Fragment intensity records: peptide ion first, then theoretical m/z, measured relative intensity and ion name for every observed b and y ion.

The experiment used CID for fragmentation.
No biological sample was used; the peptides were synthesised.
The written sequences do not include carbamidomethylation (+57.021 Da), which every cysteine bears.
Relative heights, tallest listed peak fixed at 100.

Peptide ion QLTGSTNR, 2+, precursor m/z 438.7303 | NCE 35
175.119 56 (y1), 239.124 10 (y4^2), 242.150 38 (b2), 289.162 30 (y2), 318.159 85 (y6^2), 343.198 36 (b3), 374.701 19 (y7^2), 390.210 59 (y3)
400.219 68 (b4), 477.242 56 (y4), 487.251 26 (b5), 534.263 95 (y5), 588.299 8 (b6), 635.311 100 (y6), 702.342 20 (b7), 748.395 9 (y7)

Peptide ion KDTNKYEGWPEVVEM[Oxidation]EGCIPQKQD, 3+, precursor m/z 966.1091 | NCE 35
294.161 1 (b5^2), 345.177 1 (b3), 390.198 5 (y3), 440.214 1 (b7^2), 459.220 1 (b4), 473.227 1 (y8^2), 518.257 1 (y4), 561.764 2 (b9^2)
587.315 1 (b5), 610.291 1 (b10^2), 611.266 1 (y10^2), 615.310 46 (y5), 674.812 2 (b11^2), 675.787 1 (y11^2), 724.346 5 (b12^2), 725.321 1 (y12^2)
728.394 4 (y6), 750.378 1 (b6), 773.880 6 (b13^2), 774.855 2 (y13^2), 838.402 3 (b14^2), 839.377 1 (y14^2), 879.421 8 (b7), 887.903 17 (y15^2)
888.424 17 (y7), 911.919 4 (b15^2), 936.442 3 (b8), 945.446 7 (y8), 976.441 1 (b16^2), 980.943 1 (y16^2), 1004.951 1 (b17^2), 1009.453 2 (y17^2)
1074.488 3 (y9), 1084.967 3 (b18^2), 1122.521 14 (b9), 1141.509 100 (b19^2), 1155.506 1 (y19^2), 1190.035 2 (b20^2), 1219.554 1 (y20^2), 1219.574 1 (b10)
1221.524 4 (y10), 1254.064 13 (b21^2), 1276.575 1 (y21^2), 1318.112 17 (b22^2), 1327.099 4 (y22^2), 1348.617 1 (b11), 1350.566 4 (y11), 1382.141 1 (b23^2)
1384.613 2 (y23^2), 1447.685 2 (b12), 1449.635 3 (y12), 1546.754 1 (b13), 1548.703 1 (y13), 1675.796 1 (b14), 1677.746 1 (y14), 1774.799 1 (y15)
1822.832 1 (b15), 1951.874 1 (b16)

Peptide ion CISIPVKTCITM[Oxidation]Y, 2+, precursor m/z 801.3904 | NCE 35
274.122 7 (b2), 329.117 5 (y2), 361.154 5 (b3), 430.164 8 (y3), 450.255 1 (b8^2), 474.238 6 (b4), 516.249 1 (y8^2), 530.270 5 (b9^2)
543.248 2 (y4), 564.775 3 (y9^2), 571.291 2 (b5), 621.317 2 (y10^2), 637.336 2 (b11^2), 670.359 8 (b6), 703.279 3 (y5), 710.853 14 (b12^2)
721.375 2 (y12^2), 798.454 1 (b7), 899.502 4 (b8), 932.422 7 (y7), 1031.490 2 (y8), 1059.533 3 (b9), 1128.543 100 (y9), 1172.617 19 (b10)
1241.627 5 (y10), 1273.664 8 (b11), 1328.659 11 (y11), 1420.700 1 (b12)

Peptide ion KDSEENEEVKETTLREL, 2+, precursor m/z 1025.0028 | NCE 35
331.161 1 (b3), 417.246 6 (y3), 460.204 3 (b4), 481.191 1 (b8^2), 495.285 1 (y8^2), 530.330 4 (y4), 589.246 5 (b5), 609.340 1 (y10^2)
631.377 13 (y5), 659.294 1 (b11^2), 703.289 3 (b6), 730.883 6 (y12^2), 732.425 37 (y6), 760.342 1 (b13^2), 795.404 8 (y13^2), 832.332 9 (b7)
861.468 50 (y7), 894.934 33 (b15^2), 903.442 100 (y15^2), 959.455 34 (b16^2), 960.955 67 (y16^2), 961.375 47 (b8), 989.563 60 (y8), 1060.443 24 (b9)
1088.631 34 (y9), 1188.538 15 (b10), 1217.674 29 (y10), 1317.580 10 (b11), 1346.716 15 (y11), 1418.628 4 (b12), 1460.759 22 (y12), 1519.676 1 (b13)
1589.802 10 (y13), 1632.760 3 (b14), 1718.844 1 (y14), 1805.876 5 (y15), 1920.903 2 (y16)

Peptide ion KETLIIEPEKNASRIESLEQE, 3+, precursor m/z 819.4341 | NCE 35
258.145 10 (b2), 276.119 7 (y2), 293.184 1 (b5^2), 359.193 2 (b3), 405.162 3 (y3), 414.247 1 (b7^2), 472.277 2 (b4), 502.256 2 (y8^2)
518.246 1 (y4), 527.295 6 (b9^2), 581.291 1 (y10^2), 585.361 8 (b5), 591.342 2 (b10^2), 605.278 4 (y5), 648.364 8 (b11^2), 683.882 3 (b12^2)
698.445 9 (b6), 702.360 8 (y12^2), 734.320 1 (y6), 805.449 7 (b14^2), 827.487 11 (b7), 847.404 3 (y7), 879.929 6 (y15^2), 924.540 3 (b8)
926.512 49 (b16^2), 936.471 16 (y16^2), 970.028 14 (b17^2), 993.013 8 (y17^2), 1003.505 2 (y8), 1026.570 62 (b18^2), 1049.555 7 (y18^2), 1053.583 5 (b9)
1091.092 100 (b19^2), 1100.079 44 (y19^2), 1155.121 31 (b20^2), 1161.575 5 (y10), 1164.600 62 (y20^2), 1181.678 2 (b10), 1275.618 3 (y11), 1295.721 1 (b11)
1366.758 1 (b12), 1403.713 1 (y12), 1532.755 1 (y13), 1629.808 1 (y14)

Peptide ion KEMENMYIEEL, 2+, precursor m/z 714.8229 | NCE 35
258.145 1 (b2), 261.145 6 (y2), 382.159 1 (b6^2), 389.185 1 (b3), 390.187 10 (y3), 463.691 1 (b7^2), 503.271 9 (y4), 518.228 4 (b4)
520.233 3 (b8^2), 584.754 13 (b9^2), 632.271 5 (b5), 649.276 100 (b10^2), 666.334 13 (y5), 763.311 13 (b6), 797.375 3 (y6), 911.418 3 (y7)
926.375 19 (b7), 1039.459 46 (b8), 1040.460 21 (y8), 1168.501 30 (b9), 1171.501 1 (y9), 1297.544 6 (b10), 1300.544 1 (y10)

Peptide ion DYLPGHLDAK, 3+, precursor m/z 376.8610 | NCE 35
147.113 1 (y1), 167.092 1 (y3^2), 218.150 10 (y2), 223.634 1 (y4^2), 279.098 18 (b2), 292.164 1 (y5^2), 320.674 1 (y6^2), 333.177 1 (y3)
342.161 1 (b6^2), 369.201 34 (y7^2), 392.182 5 (b3), 398.703 1 (b7^2), 425.743 100 (y8^2), 446.261 1 (y4), 489.234 1 (b4), 491.735 1 (b9^2)
507.274 1 (y9^2), 546.256 1 (b5), 583.320 1 (y5), 640.341 1 (y6), 683.315 1 (b6), 737.394 1 (y7), 796.399 1 (b7)

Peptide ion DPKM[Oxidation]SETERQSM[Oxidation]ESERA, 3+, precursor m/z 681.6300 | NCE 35
213.087 1 (b2), 244.612 1 (b4^2), 246.156 3 (y2), 341.182 3 (b3), 369.658 1 (y6^2), 375.199 1 (y3), 413.174 1 (y7^2), 462.231 4 (y4)
467.695 1 (b8^2), 477.203 1 (y8^2), 488.217 4 (b4), 555.254 13 (y9^2), 575.249 1 (b5), 591.273 3 (y5), 609.775 3 (b10^2), 619.775 16 (y10^2)
653.291 2 (b11^2), 670.299 9 (y11^2), 704.292 2 (b6), 726.808 1 (b12^2), 734.820 7 (y12^2), 738.309 2 (y6), 778.336 37 (y13^2), 791.330 2 (b13^2)
805.340 1 (b7), 825.341 2 (y7), 834.846 1 (b14^2), 851.854 100 (y14^2), 899.367 4 (b15^2), 934.382 2 (b8), 953.399 1 (y8)

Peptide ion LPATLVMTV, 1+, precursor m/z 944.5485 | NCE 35
282.181 1 (b3), 350.174 2 (y3), 383.229 19 (b4), 449.243 2 (y4), 496.313 27 (b5), 562.327 1 (y5), 595.381 100 (b6), 663.375 8 (y6)
726.422 71 (b7), 734.412 3 (y7), 827.470 55 (b8), 831.464 4 (y8)

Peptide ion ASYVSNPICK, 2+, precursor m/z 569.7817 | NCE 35
307.143 10 (y2), 316.165 1 (y5^2), 322.140 17 (b3), 359.681 1 (y6^2), 409.215 1 (y7^2), 420.228 2 (y3), 421.208 29 (b4), 490.747 47 (y8^2)
508.240 12 (b5), 517.280 33 (y4), 534.263 5 (y9^2), 622.283 11 (b6), 631.323 29 (y5), 718.355 100 (y6), 719.336 34 (b7), 817.424 34 (y7)
832.420 9 (b8), 980.487 8 (y8), 992.451 21 (b9), 1067.519 1 (y9)

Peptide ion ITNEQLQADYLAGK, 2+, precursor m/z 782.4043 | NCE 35
275.171 15 (y3), 329.182 3 (b3), 369.195 1 (y7^2), 388.255 14 (y4), 458.225 11 (b4), 551.319 28 (y5), 553.796 4 (y10^2), 586.283 24 (b5)
618.317 1 (y11^2), 666.346 45 (y6), 675.338 30 (y12^2), 699.367 30 (b6), 725.862 21 (y13^2), 737.383 75 (y7), 827.426 17 (b7), 865.441 100 (y8)
898.463 11 (b8), 978.525 85 (y9), 1013.490 14 (b9), 1106.584 46 (y10), 1176.553 11 (b10), 1235.627 17 (y11), 1289.637 17 (b11), 1349.670 16 (y12)
1360.674 21 (b12), 1417.696 4 (b13), 1450.717 1 (y13)

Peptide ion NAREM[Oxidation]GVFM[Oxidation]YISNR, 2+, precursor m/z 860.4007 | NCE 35
289.162 23 (y2), 342.188 44 (b3), 376.194 34 (y3), 461.216 15 (b8^2), 471.231 49 (b4), 473.726 12 (y7^2), 489.278 31 (y4), 523.260 14 (y8^2)
534.734 31 (b9^2), 551.771 2 (y9^2), 616.265 26 (b10^2), 618.266 33 (b5), 625.289 30 (y10^2), 652.341 48 (y5), 672.807 19 (b11^2), 675.288 42 (b6)
689.810 19 (y11^2), 716.323 25 (b12^2), 773.345 100 (b13^2), 774.356 81 (b7), 799.377 46 (y6), 803.379 61 (y13^2), 921.425 35 (b8), 946.445 38 (y7)
1045.514 36 (y8), 1068.460 57 (b9), 1102.535 55 (y9), 1231.523 25 (b10), 1249.570 30 (y10), 1344.608 41 (b11), 1378.613 19 (y11), 1431.640 6 (b12)
1545.682 56 (b13)

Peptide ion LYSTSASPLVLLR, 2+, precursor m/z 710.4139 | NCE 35
277.155 15 (b2), 288.203 7 (y2), 355.750 1 (y6^2), 364.187 8 (b3), 399.266 1 (y7^2), 401.287 23 (y3), 465.234 7 (b4), 478.300 1 (y9^2)
500.355 21 (y4), 552.266 8 (b5), 572.340 9 (y11^2), 613.440 4 (y5), 623.304 19 (b6), 653.872 3 (y12^2), 710.492 1 (y6), 797.524 100 (y7)
807.388 1 (b8), 868.561 59 (y8), 920.472 1 (b9), 955.594 36 (y9), 1019.541 8 (b10), 1056.641 17 (y10), 1132.625 4 (b11), 1143.673 46 (y11)
1245.709 2 (b12), 1306.737 1 (y12)